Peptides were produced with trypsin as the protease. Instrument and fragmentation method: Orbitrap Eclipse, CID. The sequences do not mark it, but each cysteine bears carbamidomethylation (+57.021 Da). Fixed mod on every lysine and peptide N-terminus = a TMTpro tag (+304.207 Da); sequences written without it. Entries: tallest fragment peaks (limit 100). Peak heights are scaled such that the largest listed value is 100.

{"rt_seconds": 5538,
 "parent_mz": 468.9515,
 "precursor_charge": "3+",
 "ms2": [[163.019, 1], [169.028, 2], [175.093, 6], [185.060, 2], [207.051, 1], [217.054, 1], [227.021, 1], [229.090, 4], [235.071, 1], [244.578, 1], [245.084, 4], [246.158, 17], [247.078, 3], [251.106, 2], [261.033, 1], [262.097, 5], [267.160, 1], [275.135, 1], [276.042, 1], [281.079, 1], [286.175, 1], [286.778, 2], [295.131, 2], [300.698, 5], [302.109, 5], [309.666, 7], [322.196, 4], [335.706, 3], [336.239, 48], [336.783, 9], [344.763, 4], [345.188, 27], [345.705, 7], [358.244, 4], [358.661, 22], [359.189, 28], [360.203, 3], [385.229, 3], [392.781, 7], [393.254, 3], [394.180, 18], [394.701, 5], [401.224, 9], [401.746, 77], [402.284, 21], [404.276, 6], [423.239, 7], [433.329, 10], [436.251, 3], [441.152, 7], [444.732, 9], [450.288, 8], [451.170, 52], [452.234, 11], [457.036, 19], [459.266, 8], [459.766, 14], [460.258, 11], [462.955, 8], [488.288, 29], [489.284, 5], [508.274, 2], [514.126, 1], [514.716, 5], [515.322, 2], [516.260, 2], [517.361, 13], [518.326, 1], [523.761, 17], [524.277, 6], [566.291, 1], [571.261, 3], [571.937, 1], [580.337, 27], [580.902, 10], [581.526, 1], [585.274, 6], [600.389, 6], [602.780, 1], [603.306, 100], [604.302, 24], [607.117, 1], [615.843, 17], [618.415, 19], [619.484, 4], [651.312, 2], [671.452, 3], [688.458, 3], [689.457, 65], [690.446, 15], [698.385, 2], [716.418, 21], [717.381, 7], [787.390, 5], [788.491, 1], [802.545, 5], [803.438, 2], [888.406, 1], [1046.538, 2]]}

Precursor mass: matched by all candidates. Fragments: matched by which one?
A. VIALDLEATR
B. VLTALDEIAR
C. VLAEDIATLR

Answer: B

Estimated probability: 0.99
Fragment annotation:
mz,ion
603.306,y5+
689.457,b4+
488.288,y4+
604.302,y5+ isotope
716.418,y6+
618.415,b3+
246.158,y2+
517.361,b2+
444.732,y8++
462.955,parent-H2O+++
600.389,b3-H2O+
404.276,b1+
489.284,y4+ isotope
802.545,b5+
671.452,b4-H2O+
385.229,y7-H2O++
698.385,y6-H2O+
286.175,int. LTA